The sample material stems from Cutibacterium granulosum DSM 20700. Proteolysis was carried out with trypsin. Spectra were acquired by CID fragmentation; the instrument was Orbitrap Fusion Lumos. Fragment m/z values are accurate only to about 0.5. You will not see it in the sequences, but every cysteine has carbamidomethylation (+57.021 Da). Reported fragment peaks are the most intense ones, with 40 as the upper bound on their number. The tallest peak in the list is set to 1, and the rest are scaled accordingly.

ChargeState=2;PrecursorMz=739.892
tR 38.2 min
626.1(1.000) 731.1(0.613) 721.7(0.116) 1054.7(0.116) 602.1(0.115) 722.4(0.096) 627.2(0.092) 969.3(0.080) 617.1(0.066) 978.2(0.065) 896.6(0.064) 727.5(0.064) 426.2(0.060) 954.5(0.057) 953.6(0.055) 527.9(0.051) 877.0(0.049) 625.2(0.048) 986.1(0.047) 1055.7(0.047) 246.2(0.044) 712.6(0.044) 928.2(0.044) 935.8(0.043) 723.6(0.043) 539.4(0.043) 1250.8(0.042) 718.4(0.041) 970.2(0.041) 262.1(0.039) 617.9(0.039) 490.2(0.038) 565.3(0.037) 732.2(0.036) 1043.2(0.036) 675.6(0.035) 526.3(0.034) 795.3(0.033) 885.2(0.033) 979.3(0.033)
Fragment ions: y(3) +HNR = 426.2, y(4) +L = 539.4, y(8) = 896.6, y(9) +G = 953.6, y(10) +T = 1054.7, y(10)^2 = 527.9, y(12) +PV = 1250.8, y(12)^2 = 626.1, y(13)^2 +V = 675.6, b(5) = 526.3, b(6)-18 = 565.3, parent-18^2 = 731.1, y(10) iso1 = 1055.7
Top candidate: EVPVTGGNVSLHNR - very strong, 99%
Chemical formula: C62H103N21O21 | Calculated monoisotopic mass: 1477.7637 Da | Share of listed intensity explained: 60% | Bond coverage: 7 of 13 | From protein: Phosphoribosylformylglycinamidine synthase subunit PurL (purL, A0A9X5R4J5) | Taxon: Cutibacterium granulosum | Termini: one end was not made by the enzyme